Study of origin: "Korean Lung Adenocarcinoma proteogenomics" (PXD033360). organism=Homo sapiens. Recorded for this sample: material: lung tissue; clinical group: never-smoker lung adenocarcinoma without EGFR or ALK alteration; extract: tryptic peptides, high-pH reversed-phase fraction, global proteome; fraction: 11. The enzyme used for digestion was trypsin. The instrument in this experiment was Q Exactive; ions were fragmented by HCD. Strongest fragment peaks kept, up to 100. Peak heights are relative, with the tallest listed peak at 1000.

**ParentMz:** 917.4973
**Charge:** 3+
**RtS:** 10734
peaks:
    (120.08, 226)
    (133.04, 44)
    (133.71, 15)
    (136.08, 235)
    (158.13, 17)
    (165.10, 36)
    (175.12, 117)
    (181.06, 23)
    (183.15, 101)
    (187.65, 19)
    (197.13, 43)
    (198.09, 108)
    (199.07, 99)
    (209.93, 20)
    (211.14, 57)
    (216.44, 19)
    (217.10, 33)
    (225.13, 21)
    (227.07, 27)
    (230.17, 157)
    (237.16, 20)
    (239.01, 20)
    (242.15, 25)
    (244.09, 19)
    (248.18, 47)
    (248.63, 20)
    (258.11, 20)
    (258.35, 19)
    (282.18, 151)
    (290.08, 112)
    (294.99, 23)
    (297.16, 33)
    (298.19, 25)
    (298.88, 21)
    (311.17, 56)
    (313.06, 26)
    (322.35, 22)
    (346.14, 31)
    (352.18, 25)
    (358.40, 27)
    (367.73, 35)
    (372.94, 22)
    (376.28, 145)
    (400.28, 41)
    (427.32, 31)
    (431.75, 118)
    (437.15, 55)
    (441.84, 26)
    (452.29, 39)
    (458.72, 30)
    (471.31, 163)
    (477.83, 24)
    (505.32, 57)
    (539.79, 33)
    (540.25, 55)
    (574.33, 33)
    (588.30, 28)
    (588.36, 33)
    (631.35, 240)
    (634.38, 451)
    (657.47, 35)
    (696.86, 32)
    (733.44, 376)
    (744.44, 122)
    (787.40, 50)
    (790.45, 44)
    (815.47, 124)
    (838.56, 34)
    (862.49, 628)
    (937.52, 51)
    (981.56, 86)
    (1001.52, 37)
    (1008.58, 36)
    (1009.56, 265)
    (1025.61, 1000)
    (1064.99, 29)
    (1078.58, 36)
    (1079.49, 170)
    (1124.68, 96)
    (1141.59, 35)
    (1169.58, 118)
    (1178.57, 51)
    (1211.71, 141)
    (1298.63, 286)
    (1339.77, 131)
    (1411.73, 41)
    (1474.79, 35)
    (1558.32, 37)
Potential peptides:
1. (+229.16)-GIAYVEFC(+57.02)EIQSVPLAIGLTGQR | 99%
Modifications: a TMT 6/10/11-plex tag on the N-terminus and carbamidomethylation on C8
Elemental formula: C121[13C]4H201N30[15N]O36S
Calculated monoisotopic mass: 2749.4676 Da
Precursor error: +0.9 ppm
Intensity explained: 73%
Bonds covered: 17 of 22
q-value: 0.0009
Source protein: Probable RNA-binding protein 23 (RBM23, Q86U06)
Neutral mass: 2749.470 Da
Order taken from the database: G1-I2, P14-L15, L19-Q22
Fragment assignments:
120.08 → Imm-F
133.04 → Imm-C(cam)
136.08 → Imm-Y
175.12 → y1
183.15 → int PL-28
197.13 → int VP
211.14 → int PL
230.17 → tag ion
242.15 → int IQ
282.18 → int PLA
290.08 → int C(+57.02)E
400.28 → b2
437.15 → int EFC(+57.02)
452.29 → int PLAIG
471.31 → b3
574.33 → y5
631.35 → y6
634.38 → b4
733.44 → b5
744.44 → y7
815.47 → y8
862.49 → b6
981.56 → a7
1008.58 → y10-17
1009.56 → b7
1025.61 → y10
1124.68 → y11
1141.59 → a8
1169.58 → b8
1211.71 → y12
1298.63 → b9
1339.77 → y13
1411.73 → b10